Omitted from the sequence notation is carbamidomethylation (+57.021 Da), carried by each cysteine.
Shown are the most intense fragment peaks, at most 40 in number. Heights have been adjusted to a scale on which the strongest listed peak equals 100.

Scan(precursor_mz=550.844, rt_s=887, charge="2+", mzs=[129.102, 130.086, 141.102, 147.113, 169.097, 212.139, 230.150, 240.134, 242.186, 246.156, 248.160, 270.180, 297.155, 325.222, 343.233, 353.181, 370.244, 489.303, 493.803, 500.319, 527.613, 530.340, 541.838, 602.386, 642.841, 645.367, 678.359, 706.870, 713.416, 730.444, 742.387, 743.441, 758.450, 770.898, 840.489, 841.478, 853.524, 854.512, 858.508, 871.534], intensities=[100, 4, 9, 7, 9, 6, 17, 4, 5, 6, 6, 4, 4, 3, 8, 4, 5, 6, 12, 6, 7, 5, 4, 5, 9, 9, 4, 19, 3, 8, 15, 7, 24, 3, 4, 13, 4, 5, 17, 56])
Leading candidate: TKLIDRLNK
Conf.: almost certain, 99%
Mods: none
Theoretical neutral mass: 1099.6713 Da
Matched intensity: 58%
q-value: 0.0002
Organism: Homo sapiens
Measured neutral mass: 1099.673 Da
Annotated peaks: 147.11 [y1] | 530.34 [y4] | 645.37 [y5] | 758.45 [y6] | 871.53 [y7] | 500.32 [y8++] | 230.15 [b2] | 343.23 [b3] | 129.10 [y1-H2O] | 130.09 [y1-NH3] | 853.52 [y7-H2O] | 854.51 [y7-NH3] | 212.14 [b2-H2O] | 325.22 [b3-H2O] | 541.84 [precursor-H2O++]

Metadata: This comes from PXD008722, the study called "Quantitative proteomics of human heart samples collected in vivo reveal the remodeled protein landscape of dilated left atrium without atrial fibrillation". The sample under study is from Homo sapiens. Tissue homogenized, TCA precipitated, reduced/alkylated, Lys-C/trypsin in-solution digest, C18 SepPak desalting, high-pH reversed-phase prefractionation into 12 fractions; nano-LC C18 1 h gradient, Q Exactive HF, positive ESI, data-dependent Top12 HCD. The sample: material: right atrium biopsy; clinical group: mitral valve regurgitation; fraction: 6. Proteolytic enzyme: trypsin. Peptide fragmentation: HCD.